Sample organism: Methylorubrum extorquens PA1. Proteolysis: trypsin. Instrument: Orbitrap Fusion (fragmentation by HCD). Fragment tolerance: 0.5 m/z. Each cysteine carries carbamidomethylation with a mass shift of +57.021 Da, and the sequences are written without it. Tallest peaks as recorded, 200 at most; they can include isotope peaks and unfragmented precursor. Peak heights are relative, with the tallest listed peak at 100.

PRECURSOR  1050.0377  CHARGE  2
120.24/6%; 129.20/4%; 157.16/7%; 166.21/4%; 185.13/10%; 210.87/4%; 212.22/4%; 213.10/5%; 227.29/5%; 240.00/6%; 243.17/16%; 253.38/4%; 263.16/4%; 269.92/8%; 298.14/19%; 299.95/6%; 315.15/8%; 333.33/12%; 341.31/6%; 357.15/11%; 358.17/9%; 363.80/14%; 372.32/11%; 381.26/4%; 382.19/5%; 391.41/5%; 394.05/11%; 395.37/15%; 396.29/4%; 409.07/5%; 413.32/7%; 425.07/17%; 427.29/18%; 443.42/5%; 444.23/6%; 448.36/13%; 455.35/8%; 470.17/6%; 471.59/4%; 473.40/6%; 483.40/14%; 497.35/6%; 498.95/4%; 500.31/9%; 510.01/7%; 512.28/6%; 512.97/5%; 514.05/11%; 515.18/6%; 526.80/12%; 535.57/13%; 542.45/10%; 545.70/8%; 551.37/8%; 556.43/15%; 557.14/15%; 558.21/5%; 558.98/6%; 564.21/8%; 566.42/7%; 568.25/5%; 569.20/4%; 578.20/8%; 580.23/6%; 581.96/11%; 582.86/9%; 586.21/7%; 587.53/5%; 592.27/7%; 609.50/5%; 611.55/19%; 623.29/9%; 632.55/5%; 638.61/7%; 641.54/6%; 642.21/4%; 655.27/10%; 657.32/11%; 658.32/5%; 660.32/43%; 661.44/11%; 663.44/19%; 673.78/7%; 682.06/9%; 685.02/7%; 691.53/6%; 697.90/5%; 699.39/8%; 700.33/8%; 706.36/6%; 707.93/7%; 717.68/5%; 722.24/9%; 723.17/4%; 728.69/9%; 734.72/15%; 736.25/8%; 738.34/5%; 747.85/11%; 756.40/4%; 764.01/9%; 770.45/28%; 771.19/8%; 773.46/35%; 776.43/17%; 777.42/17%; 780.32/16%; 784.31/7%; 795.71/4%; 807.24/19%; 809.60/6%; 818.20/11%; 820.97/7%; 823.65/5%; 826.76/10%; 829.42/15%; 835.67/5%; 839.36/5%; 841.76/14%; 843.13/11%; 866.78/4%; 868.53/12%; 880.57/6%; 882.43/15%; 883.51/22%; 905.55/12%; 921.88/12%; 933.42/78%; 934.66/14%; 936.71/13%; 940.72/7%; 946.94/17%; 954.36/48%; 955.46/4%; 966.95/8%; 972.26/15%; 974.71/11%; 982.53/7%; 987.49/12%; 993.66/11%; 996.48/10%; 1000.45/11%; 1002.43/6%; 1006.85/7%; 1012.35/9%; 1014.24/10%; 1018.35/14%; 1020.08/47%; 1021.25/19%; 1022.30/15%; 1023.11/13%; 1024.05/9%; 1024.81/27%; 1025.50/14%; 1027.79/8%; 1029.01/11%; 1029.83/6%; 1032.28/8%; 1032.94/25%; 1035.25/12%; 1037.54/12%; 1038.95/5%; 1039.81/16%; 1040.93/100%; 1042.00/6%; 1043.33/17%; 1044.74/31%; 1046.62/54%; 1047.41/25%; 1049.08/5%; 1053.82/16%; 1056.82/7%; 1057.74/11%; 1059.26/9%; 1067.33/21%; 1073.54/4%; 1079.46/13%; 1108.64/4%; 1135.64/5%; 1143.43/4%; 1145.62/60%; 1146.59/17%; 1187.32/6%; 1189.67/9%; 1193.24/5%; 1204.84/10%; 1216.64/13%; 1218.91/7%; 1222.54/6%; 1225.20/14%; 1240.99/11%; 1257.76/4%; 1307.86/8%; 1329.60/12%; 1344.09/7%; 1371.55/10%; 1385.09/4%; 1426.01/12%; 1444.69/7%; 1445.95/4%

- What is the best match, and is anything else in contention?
  AILEEVDLAVLCLPDDASR, probability 99%

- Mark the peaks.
  1040.93: precursor-18^2, 933.42: y8, 1145.62: y10, 1046.62: y9, 954.36: b9, 660.32: y6, 773.46: y7, 770.45: b7, 883.51: b8, 298.14: b3, 427.29: b4, 1146.59: y10 iso1, 556.43: b5, 1216.64: y11, 448.36: y4, 1329.60: y12, 333.33: y3, 661.44: y6 iso1, 185.13: b2, 655.27: b6, 1444.69: y13, 955.46: b9 iso1, 756.40: y7-17

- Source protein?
  N-acetyl-gamma-glutamyl-phosphate reductase (argC, A0A1S1P5A1), residues 51 to 69.

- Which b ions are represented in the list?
  b2, b3, b4, b5, b6, b7, b8 and b9.

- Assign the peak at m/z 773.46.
  For m/z 773.46, the assignment is y7: the last 7 residues (LPDDASR), charge 1+.

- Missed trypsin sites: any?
  Zero missed sites.